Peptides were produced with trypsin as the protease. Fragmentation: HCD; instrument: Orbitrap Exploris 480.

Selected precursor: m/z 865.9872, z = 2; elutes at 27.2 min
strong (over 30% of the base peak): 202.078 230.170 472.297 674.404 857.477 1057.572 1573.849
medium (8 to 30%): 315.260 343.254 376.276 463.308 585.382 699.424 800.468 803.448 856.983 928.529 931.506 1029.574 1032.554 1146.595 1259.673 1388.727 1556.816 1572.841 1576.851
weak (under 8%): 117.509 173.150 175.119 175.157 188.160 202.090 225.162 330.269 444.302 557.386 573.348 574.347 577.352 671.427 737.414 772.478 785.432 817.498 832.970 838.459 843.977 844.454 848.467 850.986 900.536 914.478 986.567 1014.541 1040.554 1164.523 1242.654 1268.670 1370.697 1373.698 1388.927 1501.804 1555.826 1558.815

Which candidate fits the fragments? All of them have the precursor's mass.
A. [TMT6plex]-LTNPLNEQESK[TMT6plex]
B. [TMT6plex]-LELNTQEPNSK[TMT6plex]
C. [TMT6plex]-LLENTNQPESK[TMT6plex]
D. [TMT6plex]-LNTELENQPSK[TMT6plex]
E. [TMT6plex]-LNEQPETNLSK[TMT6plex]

It's B: [TMT6plex]-LELNTQEPNSK[TMT6plex]. Matches (b and y ions) = 6 for A, 18 for B, 11 for C, 7 for D and 5 for E.

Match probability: 99%
Labelled peaks:
674.40 → y4
230.17 → cleaved tag
857.48 → precursor-NH3^2+
1057.57 → b7
472.30 → b2
699.42 → b4
376.28 → y1
343.25 → b1
585.38 → b3
803.45 → y5
856.98 → precursor-H2O^2+
1032.55 → y7
315.26 → a1
928.53 → b6
463.31 → y2
1146.60 → y8
1388.73 → y10
1259.67 → y9
931.51 → y6
1029.57 → a7
800.47 → b5
444.30 → a2
557.39 → a3
900.54 → a6
785.43 → y5-H2O
914.48 → y6-NH3
772.48 → a5
1268.67 → b9
1040.55 → b7-NH3
577.35 → y3
671.43 → a4
1242.65 → y9-NH3
1014.54 → y7-H2O